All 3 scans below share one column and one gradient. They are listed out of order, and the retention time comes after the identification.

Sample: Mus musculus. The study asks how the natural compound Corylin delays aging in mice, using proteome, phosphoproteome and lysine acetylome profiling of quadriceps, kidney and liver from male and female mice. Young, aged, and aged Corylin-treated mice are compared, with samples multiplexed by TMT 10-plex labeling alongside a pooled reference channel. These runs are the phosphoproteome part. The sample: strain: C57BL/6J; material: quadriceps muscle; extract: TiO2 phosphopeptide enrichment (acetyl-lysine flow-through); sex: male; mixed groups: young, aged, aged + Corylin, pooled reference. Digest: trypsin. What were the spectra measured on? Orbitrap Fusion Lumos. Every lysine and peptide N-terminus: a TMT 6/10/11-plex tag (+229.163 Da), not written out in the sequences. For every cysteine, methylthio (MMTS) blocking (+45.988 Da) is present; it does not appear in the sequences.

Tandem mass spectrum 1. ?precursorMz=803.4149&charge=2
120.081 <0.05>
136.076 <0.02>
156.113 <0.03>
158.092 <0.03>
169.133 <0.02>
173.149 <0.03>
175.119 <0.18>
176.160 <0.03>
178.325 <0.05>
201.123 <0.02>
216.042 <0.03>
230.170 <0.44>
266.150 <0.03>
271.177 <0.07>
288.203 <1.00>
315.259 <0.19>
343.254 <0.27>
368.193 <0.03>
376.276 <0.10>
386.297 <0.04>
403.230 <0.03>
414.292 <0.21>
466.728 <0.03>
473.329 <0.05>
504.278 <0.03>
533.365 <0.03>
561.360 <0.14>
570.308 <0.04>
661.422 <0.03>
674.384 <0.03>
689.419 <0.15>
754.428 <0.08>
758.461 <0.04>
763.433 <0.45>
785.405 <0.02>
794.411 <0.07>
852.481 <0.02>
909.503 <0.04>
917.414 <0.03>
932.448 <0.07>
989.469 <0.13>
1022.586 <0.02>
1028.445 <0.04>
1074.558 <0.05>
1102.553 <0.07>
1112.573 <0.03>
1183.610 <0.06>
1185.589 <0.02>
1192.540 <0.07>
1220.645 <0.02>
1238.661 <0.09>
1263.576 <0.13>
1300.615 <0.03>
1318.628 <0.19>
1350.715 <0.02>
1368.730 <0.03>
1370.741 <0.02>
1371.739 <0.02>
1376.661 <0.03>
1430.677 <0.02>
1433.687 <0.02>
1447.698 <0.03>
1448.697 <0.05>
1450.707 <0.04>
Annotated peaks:
175.119 → y1+
288.203 → y2+
403.230 → y3+
504.278 → y4+
674.384 → y6+
917.414 → y7+
1192.540 → y9+
1263.576 → y10+
343.254 → b1+
414.292 → b2+
561.360 → b3+
689.419 → b4+
932.448 → b5+
989.469 → b6+
1102.553 → b7+
1318.628 → b9+
158.092 → y1-NH3+
271.177 → y2-NH3+
1028.445 → y8-NH3+
1185.589 → b8-H2O+
1300.615 → b9-H2O+
315.259 → a1+
386.297 → a2+
533.365 → a3+
661.422 → a4+
1074.558 → a7+
754.428 → precursor-H3PO4++
794.411 → precursor-H2O++
120.081 → Imm-F
136.076 → Imm-Y
216.042 → Imm-Y(ph)
230.170 → whole tag
What it could be:
1. IAFQY(+79.97)GITDLR: very strong
Elution time: 66.9 minutes

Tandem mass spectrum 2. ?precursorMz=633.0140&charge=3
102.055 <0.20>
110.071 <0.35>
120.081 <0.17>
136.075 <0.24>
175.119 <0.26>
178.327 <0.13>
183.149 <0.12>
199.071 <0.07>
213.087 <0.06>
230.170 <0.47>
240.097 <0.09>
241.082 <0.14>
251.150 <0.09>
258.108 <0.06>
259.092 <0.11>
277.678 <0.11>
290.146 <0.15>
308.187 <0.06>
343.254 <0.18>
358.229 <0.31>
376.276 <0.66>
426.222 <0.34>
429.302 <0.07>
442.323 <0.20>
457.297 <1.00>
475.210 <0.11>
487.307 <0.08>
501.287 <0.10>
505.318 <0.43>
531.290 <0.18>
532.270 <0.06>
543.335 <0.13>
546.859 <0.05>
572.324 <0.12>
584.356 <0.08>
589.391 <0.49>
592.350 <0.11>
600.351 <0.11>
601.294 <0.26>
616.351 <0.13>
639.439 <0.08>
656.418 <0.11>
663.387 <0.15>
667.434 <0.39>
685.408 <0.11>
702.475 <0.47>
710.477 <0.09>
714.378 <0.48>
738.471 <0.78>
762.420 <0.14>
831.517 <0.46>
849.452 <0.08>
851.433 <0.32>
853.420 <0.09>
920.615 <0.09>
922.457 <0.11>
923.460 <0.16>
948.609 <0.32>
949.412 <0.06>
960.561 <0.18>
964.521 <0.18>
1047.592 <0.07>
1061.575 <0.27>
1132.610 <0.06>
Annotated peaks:
175.119 → y1+
290.146 → y2+
532.270 → y4+
949.412 → y7+
475.210 → y7++
358.229 → b1+
457.297 → b2+
667.434 → b4+
738.471 → b5+
948.609 → b7+
543.335 → b8++
601.294 → y5-H3PO4+
714.378 → y6-H3PO4+
851.433 → y7-H3PO4+
426.222 → y7-H3PO4++
964.521 → y8-H3PO4+
1061.575 → y9-H3PO4+
531.290 → y9-H3PO4++
1132.610 → y10-H3PO4+
429.302 → a2+
639.439 → a4+
710.477 → a5+
920.615 → a7+
600.351 → precursor-H3PO4+++
251.150 → int(LH)
102.055 → Imm-E
110.071 → Imm-H
230.170 → whole tag
What it could be:
1. QVPIAPLHLS(+79.97)LEDR: strong
Elution time: 64.4 minutes

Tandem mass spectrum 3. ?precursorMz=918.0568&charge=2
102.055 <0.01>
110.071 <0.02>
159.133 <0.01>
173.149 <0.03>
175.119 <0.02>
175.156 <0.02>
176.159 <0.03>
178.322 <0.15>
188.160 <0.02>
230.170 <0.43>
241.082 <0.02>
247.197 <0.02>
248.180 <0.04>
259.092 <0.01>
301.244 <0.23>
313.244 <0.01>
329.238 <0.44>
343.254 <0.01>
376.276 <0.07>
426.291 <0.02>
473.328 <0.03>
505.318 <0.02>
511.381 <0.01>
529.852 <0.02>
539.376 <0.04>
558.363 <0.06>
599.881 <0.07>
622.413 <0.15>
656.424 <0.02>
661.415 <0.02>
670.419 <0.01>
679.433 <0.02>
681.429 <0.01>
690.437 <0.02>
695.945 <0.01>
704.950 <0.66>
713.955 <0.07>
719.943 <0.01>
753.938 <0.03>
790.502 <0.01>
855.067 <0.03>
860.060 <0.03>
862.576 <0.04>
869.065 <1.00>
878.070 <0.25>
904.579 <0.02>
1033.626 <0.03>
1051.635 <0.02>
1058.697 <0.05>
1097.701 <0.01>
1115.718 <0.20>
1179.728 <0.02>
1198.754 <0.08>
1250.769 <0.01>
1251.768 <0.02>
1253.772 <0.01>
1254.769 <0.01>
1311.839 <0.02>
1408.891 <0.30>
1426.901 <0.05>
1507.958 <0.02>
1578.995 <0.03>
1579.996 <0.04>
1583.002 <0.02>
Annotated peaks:
376.276 → y1+
505.318 → y2+
862.576 → y3+
1058.697 → y5+
529.852 → y5++
1115.718 → y6+
558.363 → y6++
753.938 → y9++
329.238 → b1+
426.291 → b2+
539.376 → b3+
1097.701 → y6-H2O+
1198.754 → y7-H3PO4+
599.881 → y7-H3PO4++
1311.839 → y8-H3PO4+
656.424 → y8-H3PO4++
1408.891 → y9-H3PO4+
704.950 → y9-H3PO4++
622.413 → b4-H3PO4+
679.433 → b5-H3PO4+
681.429 → b9-H3PO4++
301.244 → a1+
511.381 → a3+
869.065 → precursor-H3PO4++
102.055 → Imm-E
230.170 → whole tag
What it could be:
1. VPLT(+79.97)GPVKEK: very strong
Elution time: 47.0 minutes